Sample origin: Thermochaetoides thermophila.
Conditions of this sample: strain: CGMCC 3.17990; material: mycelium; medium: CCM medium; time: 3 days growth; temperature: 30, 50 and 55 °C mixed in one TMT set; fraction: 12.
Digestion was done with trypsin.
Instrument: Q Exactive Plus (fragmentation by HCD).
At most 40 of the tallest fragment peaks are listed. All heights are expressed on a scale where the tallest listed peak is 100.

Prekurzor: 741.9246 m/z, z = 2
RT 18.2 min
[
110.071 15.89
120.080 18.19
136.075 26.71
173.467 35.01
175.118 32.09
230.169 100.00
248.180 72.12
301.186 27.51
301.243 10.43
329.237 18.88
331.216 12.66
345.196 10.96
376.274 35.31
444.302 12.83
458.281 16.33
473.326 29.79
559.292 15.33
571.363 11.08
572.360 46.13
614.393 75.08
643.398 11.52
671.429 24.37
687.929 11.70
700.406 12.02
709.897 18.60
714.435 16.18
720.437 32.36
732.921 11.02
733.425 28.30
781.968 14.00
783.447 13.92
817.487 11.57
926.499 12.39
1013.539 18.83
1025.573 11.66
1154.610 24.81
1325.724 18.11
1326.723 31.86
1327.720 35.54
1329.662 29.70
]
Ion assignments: y1 = 175.118; y8 = 783.447; y10 = 1025.573; y11 = 1154.610; b1 = 329.237; b2 = 458.281; b3 = 571.363; b4 = 700.406; b8 = 1013.539; a1 = 301.243; p-H2O²⁺ = 732.921; whole tag = 230.169
Suggested sequence: [+229.1629]-VEIEAGGQPVVR
Probability correct: 99%
Modifications: a TMT 6/10/11-plex tag on the N-terminus; Chemical formula: C62[13C]4H112N17[15N]O20; Cleavages seen: 6 of 11; Source protein: Kinesin-like protein (CTHT_0034320, G0S663); Neutral mass: 1481.835 Da; Order not shown by the fragments: A5-Q8, P9-V11